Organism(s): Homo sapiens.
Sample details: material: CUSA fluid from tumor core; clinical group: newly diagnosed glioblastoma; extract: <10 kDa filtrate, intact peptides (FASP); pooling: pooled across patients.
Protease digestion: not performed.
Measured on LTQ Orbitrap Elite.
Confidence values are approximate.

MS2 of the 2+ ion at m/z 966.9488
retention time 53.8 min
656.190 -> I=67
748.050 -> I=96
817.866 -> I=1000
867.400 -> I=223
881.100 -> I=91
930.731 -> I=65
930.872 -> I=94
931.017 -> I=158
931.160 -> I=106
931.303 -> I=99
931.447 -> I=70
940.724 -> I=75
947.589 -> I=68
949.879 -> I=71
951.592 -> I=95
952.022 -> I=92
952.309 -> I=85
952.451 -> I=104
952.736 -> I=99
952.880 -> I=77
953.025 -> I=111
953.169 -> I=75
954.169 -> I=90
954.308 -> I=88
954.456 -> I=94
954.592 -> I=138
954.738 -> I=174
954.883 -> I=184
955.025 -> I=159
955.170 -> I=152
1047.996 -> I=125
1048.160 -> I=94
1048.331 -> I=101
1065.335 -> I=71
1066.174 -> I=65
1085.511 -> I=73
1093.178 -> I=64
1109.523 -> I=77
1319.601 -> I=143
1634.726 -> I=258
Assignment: AQVPSMGEEGGDADLSIEK [0.60] / something else [0.40]
Observed mass: 1931.883 Da
Peak annotations:
- 1319.601: y13
- 1634.726: y16
- 817.866: y16++
- 867.400: y17++